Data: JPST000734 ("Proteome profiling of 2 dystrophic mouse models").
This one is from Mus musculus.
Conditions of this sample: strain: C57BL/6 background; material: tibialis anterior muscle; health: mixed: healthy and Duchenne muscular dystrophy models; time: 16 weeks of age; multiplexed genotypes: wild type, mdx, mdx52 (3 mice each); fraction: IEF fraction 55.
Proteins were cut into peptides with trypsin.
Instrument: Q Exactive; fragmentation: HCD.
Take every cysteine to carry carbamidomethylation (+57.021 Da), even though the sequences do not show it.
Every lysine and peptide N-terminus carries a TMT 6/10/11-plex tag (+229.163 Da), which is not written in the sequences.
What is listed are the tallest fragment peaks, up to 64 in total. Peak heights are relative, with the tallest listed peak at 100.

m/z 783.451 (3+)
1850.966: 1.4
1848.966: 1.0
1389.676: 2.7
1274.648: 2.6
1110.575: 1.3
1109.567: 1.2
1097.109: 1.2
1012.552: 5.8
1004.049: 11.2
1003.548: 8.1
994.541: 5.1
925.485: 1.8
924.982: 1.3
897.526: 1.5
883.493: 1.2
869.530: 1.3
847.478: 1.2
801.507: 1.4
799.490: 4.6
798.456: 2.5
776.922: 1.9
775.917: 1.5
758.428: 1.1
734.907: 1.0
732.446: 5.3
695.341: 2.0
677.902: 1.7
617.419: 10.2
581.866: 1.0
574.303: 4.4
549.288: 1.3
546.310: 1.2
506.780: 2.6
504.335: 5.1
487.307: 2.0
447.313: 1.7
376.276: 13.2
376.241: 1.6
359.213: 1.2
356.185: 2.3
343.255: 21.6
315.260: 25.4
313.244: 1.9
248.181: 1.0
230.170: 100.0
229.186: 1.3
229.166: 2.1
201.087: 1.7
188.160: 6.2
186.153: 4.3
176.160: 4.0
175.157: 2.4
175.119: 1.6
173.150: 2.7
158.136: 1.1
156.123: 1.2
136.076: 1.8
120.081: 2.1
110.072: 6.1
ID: IPE(me)GE(me)KVDFDDIQK
Match probability: 0.85
Next best: something else, 0.15
Mods: methylation on E3 and methylation on E5
Molecular formula: C98[13C]12H177N20[15N]3O32
Intensity explained: 71%
Stretches of unproven order: P2-E3, G4-V7
Assigned peaks: 376.276 = y1, 504.335 = y2, 617.419 = y3, 732.446 = y4, 847.478 = y5, 994.541 = y6, 1109.567 = y7, 883.493 = y11²⁺, 1003.548 = y13²⁺, 343.255 = b1, 677.902 = b8²⁺, 487.307 = y2-NH3, 315.260 = a1, 798.456 = internal-PE(me)GE(me)K, 897.526 = internal-PE(me)GE(me)KV, 120.081 = Imm-F, 230.170 = whole tag, 1004.049 = y13²⁺ 13C, 1110.575 = y7 13C